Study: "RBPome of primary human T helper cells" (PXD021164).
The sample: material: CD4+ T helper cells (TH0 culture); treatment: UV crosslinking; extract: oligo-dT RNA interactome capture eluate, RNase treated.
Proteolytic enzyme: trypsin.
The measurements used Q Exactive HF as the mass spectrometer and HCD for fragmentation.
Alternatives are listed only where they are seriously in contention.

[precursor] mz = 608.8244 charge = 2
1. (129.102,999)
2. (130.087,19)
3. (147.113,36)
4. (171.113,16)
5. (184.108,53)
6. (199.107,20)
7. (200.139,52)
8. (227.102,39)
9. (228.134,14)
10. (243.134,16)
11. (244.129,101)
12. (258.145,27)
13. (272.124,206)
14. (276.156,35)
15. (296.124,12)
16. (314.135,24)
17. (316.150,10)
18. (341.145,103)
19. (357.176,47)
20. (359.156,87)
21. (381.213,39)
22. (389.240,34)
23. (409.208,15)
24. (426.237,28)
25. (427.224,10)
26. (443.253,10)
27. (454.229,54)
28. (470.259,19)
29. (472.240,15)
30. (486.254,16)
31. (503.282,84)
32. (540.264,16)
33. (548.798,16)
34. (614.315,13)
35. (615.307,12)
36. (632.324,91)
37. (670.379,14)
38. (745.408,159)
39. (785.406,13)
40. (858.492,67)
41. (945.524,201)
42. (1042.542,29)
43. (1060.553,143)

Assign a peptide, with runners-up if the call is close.
(cam)-VDSLLENLEK
Certainty: 85%
Runners-up: none found

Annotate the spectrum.
129.102 [a1], 130.087 [y1-NH3], 147.113 [y1], 200.139 [NL-CO internal], 228.134 [NL internal], 243.134 [LE internal], 244.129 [a2], 258.145 [y2-H2O], 272.124 [b2], 276.156 [y2], 316.150 [DSL internal], 341.145 [b3-H2O], 357.176 [LEN internal], 359.156 [b3], 389.240 [y3], 443.253 [SLLE internal], 454.229 [b4-H2O], 470.259 [LLEN internal], 472.240 [b4], 486.254 [y4-NH3], 503.282 [y4], 614.315 [y5-H2O], 632.324 [y5], 745.408 [y6], 858.492 [y7], 945.524 [y8], 1042.542 [y9-H2O], 1060.553 [y9]

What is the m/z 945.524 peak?
m/z 945.524 is due to y8, that is, the last 8 residues (SLLENLEK), charge 1+.

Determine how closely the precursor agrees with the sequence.
Calculated m/z: 608.8246; error: -0.4 ppm.